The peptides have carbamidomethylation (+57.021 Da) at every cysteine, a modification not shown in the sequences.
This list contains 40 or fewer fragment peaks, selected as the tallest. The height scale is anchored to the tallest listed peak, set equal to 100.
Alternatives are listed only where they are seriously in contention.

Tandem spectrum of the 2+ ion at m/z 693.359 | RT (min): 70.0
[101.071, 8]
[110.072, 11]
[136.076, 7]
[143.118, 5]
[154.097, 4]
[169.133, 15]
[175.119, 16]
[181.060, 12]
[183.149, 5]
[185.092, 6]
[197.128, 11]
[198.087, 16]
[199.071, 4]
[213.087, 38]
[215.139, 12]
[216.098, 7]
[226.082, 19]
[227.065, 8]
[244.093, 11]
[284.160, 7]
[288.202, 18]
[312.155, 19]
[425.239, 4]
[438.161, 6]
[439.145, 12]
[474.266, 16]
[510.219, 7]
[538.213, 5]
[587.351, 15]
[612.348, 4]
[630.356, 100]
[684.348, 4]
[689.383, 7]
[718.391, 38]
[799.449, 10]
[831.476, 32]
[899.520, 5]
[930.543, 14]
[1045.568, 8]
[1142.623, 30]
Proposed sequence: QDPDVIMIGEIR
Certainty: confident, 99%
Modified residues: none
Elemental formula: C59H100N16O20S
Calculated mass: 1384.7021 Da
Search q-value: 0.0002
Precursor neutral mass: 1384.703 Da
Residues whose order the peaks leave open: Q1-D2, G9-E10
Fragment ions: int. DP = 213.09, y6 = 718.39, y7 = 831.48, y10 = 1142.62, int. PDV = 312.16, b2-18 = 226.08, y2 = 288.20, y1 = 175.12, y4 = 474.27, y5 = 587.35, y8 = 930.54, b4-17 = 439.15, b2 = 244.09, y9 = 1045.57, b2-17 = 227.07, a1 = 101.07, a2 = 216.10, int. DP-28 = 185.09, b4-18 = 438.16, b5-17 = 538.21, int. PDVI = 425.24, prec-18^2 = 684.35

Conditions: The protease used was trypsin. Run on Q Exactive HF, fragmented with HCD.